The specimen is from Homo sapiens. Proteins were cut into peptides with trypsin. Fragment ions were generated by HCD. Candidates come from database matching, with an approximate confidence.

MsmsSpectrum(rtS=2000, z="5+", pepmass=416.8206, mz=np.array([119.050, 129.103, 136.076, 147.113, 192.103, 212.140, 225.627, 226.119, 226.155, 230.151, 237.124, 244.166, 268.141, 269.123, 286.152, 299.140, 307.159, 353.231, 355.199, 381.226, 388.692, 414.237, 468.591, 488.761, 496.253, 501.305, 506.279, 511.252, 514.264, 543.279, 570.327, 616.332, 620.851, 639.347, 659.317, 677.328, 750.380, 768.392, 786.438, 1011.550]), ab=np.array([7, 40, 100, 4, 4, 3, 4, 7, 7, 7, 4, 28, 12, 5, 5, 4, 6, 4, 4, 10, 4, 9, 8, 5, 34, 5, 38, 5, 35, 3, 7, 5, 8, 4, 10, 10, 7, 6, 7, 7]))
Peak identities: y1-H2O 129.103, immonium Y 136.076, y1 147.113, internal TK-H2O 212.140, internal PQ 226.119, y2-H2O 226.155, internal TK 230.151, y2 244.166, b2-H2O 268.141, b2-NH3 269.123, b2 286.152, y3-H2O 355.199, b3-H2O 381.226, y11^3 414.237, y12^3 468.591, b4-H2O 496.253, y4 501.305, y9^2 506.279, internal PQGLD 511.252, b4 514.264, y10^2 570.327, y5 616.332, y11^2 620.851, internal PQGLDK 639.347, b5-H2O 659.317, b5 677.328, y7 786.438, y9 1011.550
Leading candidate: ERLDYYTKPQGLDKEPK (near certain)
Modified residues: none | Precursor mass error: +1.4 ppm | Cleavages seen: 11 of 16